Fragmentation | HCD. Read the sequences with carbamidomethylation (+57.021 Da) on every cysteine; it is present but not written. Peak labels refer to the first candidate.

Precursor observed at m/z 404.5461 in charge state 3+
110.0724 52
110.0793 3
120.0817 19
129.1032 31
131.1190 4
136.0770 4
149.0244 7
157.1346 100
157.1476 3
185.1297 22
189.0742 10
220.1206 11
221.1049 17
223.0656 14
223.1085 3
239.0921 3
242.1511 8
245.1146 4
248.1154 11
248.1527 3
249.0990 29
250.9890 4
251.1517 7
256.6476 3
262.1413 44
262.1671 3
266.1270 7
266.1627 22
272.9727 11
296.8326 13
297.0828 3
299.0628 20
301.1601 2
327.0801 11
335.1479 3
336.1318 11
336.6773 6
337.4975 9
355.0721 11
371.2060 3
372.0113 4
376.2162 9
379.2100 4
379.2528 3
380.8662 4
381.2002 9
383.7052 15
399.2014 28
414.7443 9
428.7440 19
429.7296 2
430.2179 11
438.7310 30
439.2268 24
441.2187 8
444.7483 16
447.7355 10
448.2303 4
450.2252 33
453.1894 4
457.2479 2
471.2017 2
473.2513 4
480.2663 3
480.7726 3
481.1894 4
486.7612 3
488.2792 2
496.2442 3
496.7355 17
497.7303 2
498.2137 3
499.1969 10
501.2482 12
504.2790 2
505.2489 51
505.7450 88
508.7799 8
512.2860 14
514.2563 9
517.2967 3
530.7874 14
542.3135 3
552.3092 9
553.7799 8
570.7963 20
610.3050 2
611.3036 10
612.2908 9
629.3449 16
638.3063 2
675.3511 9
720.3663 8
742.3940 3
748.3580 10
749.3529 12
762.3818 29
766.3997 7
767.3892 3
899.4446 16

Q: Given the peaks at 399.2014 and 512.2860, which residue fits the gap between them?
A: The interval measures 113.0846 and matches leucine or isoleucine (L/I), residue mass 113.0841.

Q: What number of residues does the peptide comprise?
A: Residues: 10.

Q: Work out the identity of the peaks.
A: 262.1413: y2; 399.2014: y3; 512.2860: y4; 256.6476: y4++; 675.3511: y5; 762.3818: y6; 899.4446: y7; 450.2252: y7++; 514.2563: y8++; 570.7963: y9++; 380.8662: y9+++; 185.1297: b2; 245.1146: y2-NH3; 441.2187: y7-H2O++; 505.2489: y8-H2O++; 505.7450: y8-NH3++; 530.7874: b9-H2O++; 157.1346: a2; 242.1511: int(LQ); 251.1517: int(LH); 266.1270: int(QH); 266.1627: int(HK); 379.2100: int(LQH); 501.2482: int(HSYL); 542.3135: int(YLHK); 110.0724: immonium H; 136.0770: immonium Y

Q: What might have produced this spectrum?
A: ALQHSYLHKD
Estimated confidence: confident